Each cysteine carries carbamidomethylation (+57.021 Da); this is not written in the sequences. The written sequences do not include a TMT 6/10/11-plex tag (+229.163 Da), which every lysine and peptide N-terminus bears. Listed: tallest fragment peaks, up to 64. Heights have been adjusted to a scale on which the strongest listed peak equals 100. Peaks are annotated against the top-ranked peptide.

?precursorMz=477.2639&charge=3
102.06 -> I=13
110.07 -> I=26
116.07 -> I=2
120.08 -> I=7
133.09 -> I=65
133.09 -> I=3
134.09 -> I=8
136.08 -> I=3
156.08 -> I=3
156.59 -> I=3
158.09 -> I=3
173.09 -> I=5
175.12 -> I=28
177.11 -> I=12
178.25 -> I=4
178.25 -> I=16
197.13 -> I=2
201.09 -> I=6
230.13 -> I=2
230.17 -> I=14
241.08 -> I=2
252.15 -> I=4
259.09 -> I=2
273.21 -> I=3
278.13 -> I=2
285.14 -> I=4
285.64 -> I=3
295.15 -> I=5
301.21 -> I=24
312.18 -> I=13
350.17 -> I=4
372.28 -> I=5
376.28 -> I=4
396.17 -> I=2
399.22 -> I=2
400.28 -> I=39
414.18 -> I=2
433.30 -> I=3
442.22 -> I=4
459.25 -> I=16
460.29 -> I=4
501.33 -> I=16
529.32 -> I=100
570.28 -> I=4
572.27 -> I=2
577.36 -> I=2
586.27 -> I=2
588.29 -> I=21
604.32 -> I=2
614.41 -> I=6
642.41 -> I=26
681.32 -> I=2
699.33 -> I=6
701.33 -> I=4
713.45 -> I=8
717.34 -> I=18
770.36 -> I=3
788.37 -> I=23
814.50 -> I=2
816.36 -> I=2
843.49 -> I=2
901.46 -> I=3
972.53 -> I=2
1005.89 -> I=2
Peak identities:
  175.12 y1
  312.18 y2
  156.59 y2++
  459.25 y3
  230.13 y3++
  588.29 y4
  717.34 y5
  788.37 y6
  901.46 y7
  301.21 b1
  400.28 b2
  529.32 b3
  642.41 b4
  713.45 b5
  158.09 y1-NH3
  295.15 y2-NH3
  442.22 y3-NH3
  570.28 y4-H2O
  285.64 y4-H2O++
  699.33 y5-H2O
  350.17 y5-H2O++
  770.36 y6-H2O
  273.21 a1
  372.28 a2
  501.33 a3
  614.41 a4
  173.09 int(AE-CO)
  201.09 int(AE)
  241.08 int(EE-H2O)
  259.09 int(EE)
  285.14 int(FH)
  396.17 int(EFH-H2O)
  414.18 int(EFH)
  102.06 imm(E)
  110.07 imm(H)
  120.08 imm(F)
  230.17 whole tag
Peptide matches:
- AVEIAEEFHR 0.99
PTMs: only the fixed ones
Calculated monoisotopic mass: 1428.7564 Da
Explained intensity: 75%
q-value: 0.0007
Taxon: Desulfitobacterium hafniense

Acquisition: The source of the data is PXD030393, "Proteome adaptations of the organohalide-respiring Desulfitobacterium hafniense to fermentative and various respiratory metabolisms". The sample was sourced from Desulfitobacterium hafniense DCB-2. The sample: strain: DCB-2; material: cells; extract: OFF-Gel peptide fraction; fraction: 03. Digest: trypsin. Fragmentation by HCD; spectra measured on Orbitrap Fusion Lumos.